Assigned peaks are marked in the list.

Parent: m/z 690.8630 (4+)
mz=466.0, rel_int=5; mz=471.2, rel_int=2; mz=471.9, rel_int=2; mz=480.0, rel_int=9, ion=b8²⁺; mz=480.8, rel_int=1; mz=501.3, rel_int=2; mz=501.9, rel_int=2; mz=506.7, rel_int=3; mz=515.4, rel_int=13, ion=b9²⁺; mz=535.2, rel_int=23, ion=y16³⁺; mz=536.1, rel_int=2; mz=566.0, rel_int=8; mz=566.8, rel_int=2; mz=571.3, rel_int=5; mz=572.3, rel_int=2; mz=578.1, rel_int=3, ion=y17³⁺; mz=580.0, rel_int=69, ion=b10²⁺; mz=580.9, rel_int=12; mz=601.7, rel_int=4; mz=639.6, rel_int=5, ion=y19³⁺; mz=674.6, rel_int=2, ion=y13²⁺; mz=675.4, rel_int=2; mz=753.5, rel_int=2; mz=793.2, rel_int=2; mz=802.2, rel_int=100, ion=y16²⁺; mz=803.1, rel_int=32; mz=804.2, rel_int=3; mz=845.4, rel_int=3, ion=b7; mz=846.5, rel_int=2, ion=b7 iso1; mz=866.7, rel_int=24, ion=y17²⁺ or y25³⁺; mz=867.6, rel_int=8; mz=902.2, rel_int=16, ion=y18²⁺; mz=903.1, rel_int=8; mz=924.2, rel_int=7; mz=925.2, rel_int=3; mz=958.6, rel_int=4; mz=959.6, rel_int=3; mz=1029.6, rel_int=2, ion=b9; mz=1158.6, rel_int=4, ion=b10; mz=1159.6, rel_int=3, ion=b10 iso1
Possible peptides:
1. YHNLFGLLAEPGTPSITLNDSSTGKK (strong, 90%)
Matched intensity: 69% | Taxon: Streptococcus agalactiae

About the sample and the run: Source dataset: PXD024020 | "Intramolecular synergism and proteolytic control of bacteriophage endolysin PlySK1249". Organisms in this study: Streptococcus agalactiae FSL S3-026 and Streptococcus dysgalactiae subsp. equisimilis SK1249. The peptides result from digestion with trypsin. Fragments were measured at unit resolution, so match them within 0.5 m/z.